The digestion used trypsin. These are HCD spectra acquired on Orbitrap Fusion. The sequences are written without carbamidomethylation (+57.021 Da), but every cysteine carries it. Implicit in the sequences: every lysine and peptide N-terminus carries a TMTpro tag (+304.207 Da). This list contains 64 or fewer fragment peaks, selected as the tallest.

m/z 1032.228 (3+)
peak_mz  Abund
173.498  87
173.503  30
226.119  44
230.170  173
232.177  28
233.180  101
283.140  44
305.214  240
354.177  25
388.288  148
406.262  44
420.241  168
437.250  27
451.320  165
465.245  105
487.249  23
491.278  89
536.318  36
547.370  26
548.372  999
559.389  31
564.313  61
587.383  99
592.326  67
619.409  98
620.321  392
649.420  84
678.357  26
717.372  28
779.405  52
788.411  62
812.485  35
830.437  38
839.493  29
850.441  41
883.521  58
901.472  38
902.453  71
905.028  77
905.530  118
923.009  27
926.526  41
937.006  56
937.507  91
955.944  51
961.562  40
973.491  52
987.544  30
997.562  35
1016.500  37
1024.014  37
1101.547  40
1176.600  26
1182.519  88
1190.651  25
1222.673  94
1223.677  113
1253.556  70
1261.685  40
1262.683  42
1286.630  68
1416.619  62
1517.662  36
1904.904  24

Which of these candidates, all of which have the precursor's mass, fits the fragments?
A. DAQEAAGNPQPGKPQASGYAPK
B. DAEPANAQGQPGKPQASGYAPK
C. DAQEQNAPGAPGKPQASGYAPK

The answer is B. The matched b and y ions number 12 for A, 18 for B and 12 for C.

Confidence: firm, 99%
Identified fragments: 226.119 int. QP, 283.140 int. PAN, 305.214 tag ion, 354.177 int. PANA, 420.241 b1, 451.320 y1, 491.278 b2, 548.372 y2, 587.383 int. PGK, 592.326 a3, 619.409 y3, 620.321 b3, 717.372 b4, 788.411 b5, 839.493 y5, 902.453 b6, 905.028 y12^2, 905.530 y12^2+i, 926.526 y6, 937.006 b13^2, 937.507 b13^2+i, 973.491 b7, 997.562 y7, 1101.547 b8, 1222.673 y9, 1223.677 y9+i, 1286.630 b10